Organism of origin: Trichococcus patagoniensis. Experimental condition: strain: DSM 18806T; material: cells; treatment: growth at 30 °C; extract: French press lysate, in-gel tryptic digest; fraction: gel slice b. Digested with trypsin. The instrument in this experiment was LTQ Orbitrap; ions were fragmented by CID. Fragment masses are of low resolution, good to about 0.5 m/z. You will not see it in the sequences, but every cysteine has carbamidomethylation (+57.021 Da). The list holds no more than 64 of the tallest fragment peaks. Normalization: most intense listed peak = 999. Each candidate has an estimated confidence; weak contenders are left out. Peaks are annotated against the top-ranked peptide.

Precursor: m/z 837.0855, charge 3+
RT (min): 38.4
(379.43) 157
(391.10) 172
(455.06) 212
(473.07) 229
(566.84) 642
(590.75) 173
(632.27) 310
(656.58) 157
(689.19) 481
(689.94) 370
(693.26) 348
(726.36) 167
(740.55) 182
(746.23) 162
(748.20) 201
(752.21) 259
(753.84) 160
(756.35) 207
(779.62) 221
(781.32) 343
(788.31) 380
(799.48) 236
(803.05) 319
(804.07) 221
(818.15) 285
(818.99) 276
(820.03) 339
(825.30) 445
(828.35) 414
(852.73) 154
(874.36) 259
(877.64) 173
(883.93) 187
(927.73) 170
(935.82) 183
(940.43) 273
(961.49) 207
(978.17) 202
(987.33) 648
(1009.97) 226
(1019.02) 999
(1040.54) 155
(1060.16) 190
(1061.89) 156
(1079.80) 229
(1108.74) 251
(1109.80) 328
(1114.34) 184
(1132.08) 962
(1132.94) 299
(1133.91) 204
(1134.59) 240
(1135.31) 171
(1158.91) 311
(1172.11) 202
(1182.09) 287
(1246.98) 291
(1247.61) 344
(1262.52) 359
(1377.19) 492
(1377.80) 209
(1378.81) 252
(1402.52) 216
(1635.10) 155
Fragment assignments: {"y4": 473.07, "y10++": 566.84, "y11": 1247.61, "y14++": 818.15, "y16++": 927.73, "y21+++": 799.48, "b8": 874.36, "b9": 987.33, "b10": 1134.59, "b11": 1262.52, "b11++": 632.27, "b12++": 689.19, "b18++": 1019.02, "b21++": 1182.09, "y4-H2O": 455.06, "y10-H2O": 1114.34, "b15-H2O++": 852.73, "b18-H2O++": 1009.97}
Best match: IRGSEIAM[Oxidation]IFQDPM[Oxidation]TSLNPTQK [90%]
Calculated mass: 2508.2352 Da
Precursor mass error: -0.2 ppm
Share of listed intensity explained: 34%
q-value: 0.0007
From protein: Oligopeptide transport system ATP-binding protein (C8U37_10837, A0A2T5IKZ8)
Organism: Trichococcus patagoniensis
Precursor neutral mass: 2508.235 Da
Stretches of unproven order: R2-I6, A7-M8, P13-N18, P19-Q21